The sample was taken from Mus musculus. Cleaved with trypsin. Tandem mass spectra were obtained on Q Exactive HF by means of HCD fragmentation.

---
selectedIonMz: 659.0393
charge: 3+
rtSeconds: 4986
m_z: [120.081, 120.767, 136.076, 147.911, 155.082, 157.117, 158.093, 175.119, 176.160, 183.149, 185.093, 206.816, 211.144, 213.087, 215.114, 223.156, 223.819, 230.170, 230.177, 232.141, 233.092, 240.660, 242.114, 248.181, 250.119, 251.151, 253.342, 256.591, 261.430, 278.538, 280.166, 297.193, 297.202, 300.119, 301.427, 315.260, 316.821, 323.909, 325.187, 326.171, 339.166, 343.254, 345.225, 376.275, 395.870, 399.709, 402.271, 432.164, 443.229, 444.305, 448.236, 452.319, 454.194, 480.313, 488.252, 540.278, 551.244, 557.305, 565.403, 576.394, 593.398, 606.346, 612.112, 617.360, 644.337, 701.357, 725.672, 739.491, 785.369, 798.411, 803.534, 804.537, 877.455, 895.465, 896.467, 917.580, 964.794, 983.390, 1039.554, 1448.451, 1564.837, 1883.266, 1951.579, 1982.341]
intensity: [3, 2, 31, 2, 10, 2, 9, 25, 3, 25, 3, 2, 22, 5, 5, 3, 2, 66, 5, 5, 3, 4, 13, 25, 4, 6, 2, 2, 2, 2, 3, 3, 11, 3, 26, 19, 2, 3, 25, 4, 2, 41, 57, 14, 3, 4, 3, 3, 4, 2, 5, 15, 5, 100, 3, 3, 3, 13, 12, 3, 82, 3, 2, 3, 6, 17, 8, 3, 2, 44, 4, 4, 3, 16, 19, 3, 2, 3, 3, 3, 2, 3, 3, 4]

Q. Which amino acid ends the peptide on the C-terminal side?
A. It is arginine (R).

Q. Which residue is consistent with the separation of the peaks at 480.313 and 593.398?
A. Between the peaks lies a gap of 113.085, matching leucine or isoleucine (L/I), for which the residue mass is 113.084.

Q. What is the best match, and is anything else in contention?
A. [TMT6plex]-IHLPLNYPPGSPDLGR (very strong)

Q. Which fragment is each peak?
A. 136.076 (Imm-Y); 155.082 (int(PG)); 158.093 (y1-NH3); 175.119 (y1); 183.149 (int(LP-CO)); 185.093 (int(SP)); 211.144 (int(LP)); 213.087 (int(PD)); 215.114 (y2-NH3); 223.156 (int(HL-CO)); 230.170 (cleaved tag); 232.141 (y2); 240.660 (b2++); 242.114 (int(PGS)); 251.151 (int(HL)); 297.202 (b3++); 300.119 (int(SPD)); 315.260 (a1); 325.187 (int(PLN)); 326.171 (int(PDL)); 339.166 (int(PPGS)); 343.254 (b1); 345.225 (y3); 399.709 (y8++); 402.271 (b5++); 443.229 (y4-NH3); 448.236 (y9++); 452.319 (a2); 454.194 (int(PGSPD)); 480.313 (b2); 488.252 (int(PLNY)); 540.278 (y5-NH3); 551.244 (int(PPGSPD)); 557.305 (y5); 565.403 (a3); 593.398 (b3); 644.337 (y6); 701.357 (y7); 798.411 (y8); 803.534 (b5); 804.537 (b5 isotope); 877.455 (y9-H2O); 895.465 (y9); 896.467 (y9 isotope); 917.580 (b6)

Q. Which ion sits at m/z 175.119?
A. m/z: 175.119 | Ion: y1 | Description: the last residue (R), charge 1+

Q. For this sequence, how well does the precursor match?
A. The error is +3.6 ppm, given a calculated m/z of 659.0369.

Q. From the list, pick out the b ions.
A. b1, b2, b3, b5 and b6.